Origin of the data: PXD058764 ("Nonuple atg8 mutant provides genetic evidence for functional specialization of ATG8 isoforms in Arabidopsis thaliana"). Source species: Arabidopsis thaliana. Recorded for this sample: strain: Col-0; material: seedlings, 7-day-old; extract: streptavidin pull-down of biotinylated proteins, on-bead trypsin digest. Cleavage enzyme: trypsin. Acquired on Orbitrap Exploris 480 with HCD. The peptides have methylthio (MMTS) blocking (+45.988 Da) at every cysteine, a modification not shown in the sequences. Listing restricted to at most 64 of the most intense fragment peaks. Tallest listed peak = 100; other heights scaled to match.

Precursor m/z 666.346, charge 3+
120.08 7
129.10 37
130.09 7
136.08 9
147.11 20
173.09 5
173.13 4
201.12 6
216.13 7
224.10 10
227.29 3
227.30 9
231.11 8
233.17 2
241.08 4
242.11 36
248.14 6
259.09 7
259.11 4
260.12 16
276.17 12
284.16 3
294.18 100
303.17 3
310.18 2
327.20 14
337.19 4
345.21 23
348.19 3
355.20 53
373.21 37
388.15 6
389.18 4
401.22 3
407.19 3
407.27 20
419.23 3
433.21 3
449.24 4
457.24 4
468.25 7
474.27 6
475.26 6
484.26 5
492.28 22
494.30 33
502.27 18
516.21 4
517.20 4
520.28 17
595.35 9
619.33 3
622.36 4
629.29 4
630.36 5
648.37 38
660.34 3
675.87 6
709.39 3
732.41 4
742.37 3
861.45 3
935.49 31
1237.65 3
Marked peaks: y6 2+ = 355.20, y1-H2O = 129.10, y8 = 935.49, y1 = 147.11, Imm-Y = 136.08, y8 2+ = 468.25, Imm-F = 120.08, y1-NH3 = 130.09, y12 2+ = 675.87, a2 = 248.14, b3-NH3 = 388.15, b4-NH3 = 517.20, b5-H2O = 629.29, b4-H2O = 516.21, y13 2+ = 732.41, b2-NH3 = 259.11, y11 2+ = 619.33, y11 = 1237.65, y6 = 709.39, parent-H2O 3+ = 660.34, b6-H2O = 742.37, int. SSK = 303.17, y15 2+ = 861.45
Interpretation: QFEEILSSKPEVNSYVK
Confidence in the match: 90%
Mods: none; Explained intensity: 31%; Bond coverage: 7 of 16; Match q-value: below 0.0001